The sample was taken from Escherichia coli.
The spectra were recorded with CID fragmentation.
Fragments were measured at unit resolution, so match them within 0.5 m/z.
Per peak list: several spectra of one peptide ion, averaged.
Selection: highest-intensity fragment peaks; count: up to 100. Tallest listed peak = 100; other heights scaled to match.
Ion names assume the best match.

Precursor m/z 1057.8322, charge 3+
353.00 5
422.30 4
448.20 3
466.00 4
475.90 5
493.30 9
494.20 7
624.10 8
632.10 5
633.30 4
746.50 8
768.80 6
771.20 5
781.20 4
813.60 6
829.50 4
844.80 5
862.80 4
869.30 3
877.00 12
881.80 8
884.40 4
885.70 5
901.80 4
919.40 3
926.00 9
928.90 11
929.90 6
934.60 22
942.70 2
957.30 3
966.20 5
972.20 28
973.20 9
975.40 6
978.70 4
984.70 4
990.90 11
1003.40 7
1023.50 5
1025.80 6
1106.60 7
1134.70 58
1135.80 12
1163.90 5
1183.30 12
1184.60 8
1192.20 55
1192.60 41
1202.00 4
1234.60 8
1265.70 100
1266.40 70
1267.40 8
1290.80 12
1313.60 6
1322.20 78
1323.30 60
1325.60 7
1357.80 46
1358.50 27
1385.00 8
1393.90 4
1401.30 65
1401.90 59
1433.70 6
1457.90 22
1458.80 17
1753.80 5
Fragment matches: y6+ at 746.50, y15++ at 877.00, y23+++ at 881.80, y16++ or y25+++ at 934.60, y26+++ at 972.20, y17++ at 990.90, y20++ at 1134.70, y21-H2O++ at 1183.30, y21++ at 1192.20, y22++ at 1265.70, y23++ at 1322.20, y24++ at 1357.80, y25++ at 1401.30, y26++ at 1457.90
Best candidate: EQLSALM[+15.9949]DGETLDSELLNELAHNPEMQK
Posterior probability: 0.90
Modified residues: oxidation on M7; Chemical formula: C132H215N35O51S2; Matched intensity: 48%; Backbone bonds with an ion: 10 of 27; Protein match: Anti-sigma-E factor RseA (rseA, P0AFX7); Order not fixed by the main ion series: E1-Q2, G9-T11, L12-D13, S14-H22, N23-K28